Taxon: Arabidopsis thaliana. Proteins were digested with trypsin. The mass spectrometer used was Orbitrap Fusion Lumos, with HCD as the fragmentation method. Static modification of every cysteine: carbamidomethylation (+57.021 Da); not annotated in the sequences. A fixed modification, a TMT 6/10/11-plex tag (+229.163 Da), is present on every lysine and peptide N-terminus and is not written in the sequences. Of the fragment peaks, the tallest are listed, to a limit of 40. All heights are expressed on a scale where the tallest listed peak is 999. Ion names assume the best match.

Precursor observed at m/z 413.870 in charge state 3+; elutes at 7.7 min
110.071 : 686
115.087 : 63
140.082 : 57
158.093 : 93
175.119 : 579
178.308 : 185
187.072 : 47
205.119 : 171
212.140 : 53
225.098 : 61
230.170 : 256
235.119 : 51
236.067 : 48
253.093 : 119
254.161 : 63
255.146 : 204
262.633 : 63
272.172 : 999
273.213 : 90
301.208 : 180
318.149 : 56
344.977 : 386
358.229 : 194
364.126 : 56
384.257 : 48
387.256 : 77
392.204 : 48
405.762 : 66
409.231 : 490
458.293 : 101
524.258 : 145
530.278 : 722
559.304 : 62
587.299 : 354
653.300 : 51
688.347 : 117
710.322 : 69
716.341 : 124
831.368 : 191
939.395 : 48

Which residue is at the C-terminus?
Arginine, written R.

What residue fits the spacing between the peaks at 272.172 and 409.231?
Observed 137.059, residue mass 137.059, matched to histidine (H).

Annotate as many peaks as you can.
y2 at 272.172 | b4 at 530.278 | immonium H at 110.071 | y1 at 175.119 | y3 at 409.231 | b5 at 587.299 | cleaved tag at 230.170 | y2-NH3 at 255.146 | b2 at 358.229 | b7 at 831.368 | b1 at 301.208 | y3^2 at 205.119 | y4 at 524.258 | b6 at 716.341 | int(DH) at 253.093 | a6 at 688.347 | y1-NH3 at 158.093 | a1 at 273.213 | a3 at 387.256 | y6 at 710.322 | y4^2 at 262.633 | y2-H2O at 254.161 | a5 at 559.304 | int(DH-CO) at 225.098 | y5-H2O^2 at 318.149 | y5 at 653.300 | int(HP) at 235.119 | y3-NH3 at 392.204 | y9 at 939.395 | int(GE) at 187.072

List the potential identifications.
AGGDGEDHPR
How sure: very high